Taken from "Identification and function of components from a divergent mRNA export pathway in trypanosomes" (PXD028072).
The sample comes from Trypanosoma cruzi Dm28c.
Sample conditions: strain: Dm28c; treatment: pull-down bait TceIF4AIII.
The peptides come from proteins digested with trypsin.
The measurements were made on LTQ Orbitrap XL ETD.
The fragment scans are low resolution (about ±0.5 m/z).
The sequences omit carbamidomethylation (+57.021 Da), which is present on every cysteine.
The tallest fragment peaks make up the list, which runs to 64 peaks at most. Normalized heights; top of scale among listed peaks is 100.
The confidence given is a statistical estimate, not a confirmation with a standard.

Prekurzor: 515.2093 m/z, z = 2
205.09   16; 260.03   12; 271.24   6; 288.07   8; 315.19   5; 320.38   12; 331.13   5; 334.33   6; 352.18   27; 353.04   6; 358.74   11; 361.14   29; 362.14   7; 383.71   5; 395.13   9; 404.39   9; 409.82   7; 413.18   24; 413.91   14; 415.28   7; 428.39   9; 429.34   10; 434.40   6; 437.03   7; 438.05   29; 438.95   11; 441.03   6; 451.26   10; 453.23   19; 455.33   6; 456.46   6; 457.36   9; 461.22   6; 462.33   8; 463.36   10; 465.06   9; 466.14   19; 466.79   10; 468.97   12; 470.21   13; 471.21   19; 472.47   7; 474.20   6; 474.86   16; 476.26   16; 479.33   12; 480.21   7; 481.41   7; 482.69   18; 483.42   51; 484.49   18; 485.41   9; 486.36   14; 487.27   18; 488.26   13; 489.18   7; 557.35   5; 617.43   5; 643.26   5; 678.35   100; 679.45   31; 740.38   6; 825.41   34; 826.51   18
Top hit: GM[+15.9949]M[+15.9949]PQYDR - almost certain, 99%
PTMs: oxidation on M2 and oxidation on M3
Chemical formula: C41H64N12O15S2
Monoisotopic mass: 1028.4056 Da
Precursor error: -1.5 ppm
Cleavages seen: 4 of 7
Taxon: Trypanosoma cruzi
Measured neutral mass: 1028.404 Da
Order not fixed by the main ion series: G1-M2, P4-Q5, D7-R8
Peak assignments:
205.09   16 b2; 260.03   12 ?; 271.24   6 ?; 288.07   8 ?; 315.19   5 ?; 320.38   12 ?; 331.13   5 ?; 334.33   6 ?; 352.18   27 b3; 353.04   6 b3 M+1; 358.74   11 ?; 361.14   29 ?; 362.14   7 ?; 383.71   5 ?; 395.13   9 ?; 404.39   9 ?; 409.82   7 ?; 413.18   24 y6 2+; 413.91   14 ?; 415.28   7 ?; 428.39   9 ?; 429.34   10 ?; 434.40   6 ?; 437.03   7 ?; 438.05   29 ?; 438.95   11 ?; 441.03   6 ?; 451.26   10 ?; 453.23   19 y3; 455.33   6 ?; 456.46   6 ?; 457.36   9 ?; 461.22   6 ?; 462.33   8 ?; 463.36   10 ?; 465.06   9 ?; 466.14   19 ?; 466.79   10 ?; 468.97   12 ?; 470.21   13 ?; 471.21   19 ?; 472.47   7 ?; 474.20   6 ?; 474.86   16 ?; 476.26   16 ?; 479.33   12 ?; 480.21   7 ?; 481.41   7 ?; 482.69   18 ?; 483.42   51 ?; 484.49   18 ?; 485.41   9 ?; 486.36   14 ?; 487.27   18 ?; 488.26   13 ?; 489.18   7 ?; 557.35   5 ?; 617.43   5 ?; 643.26   5 ?; 678.35   100 y5; 679.45   31 y5 M+1; 740.38   6 b6; 825.41   34 y6; 826.51   18 y6 M+1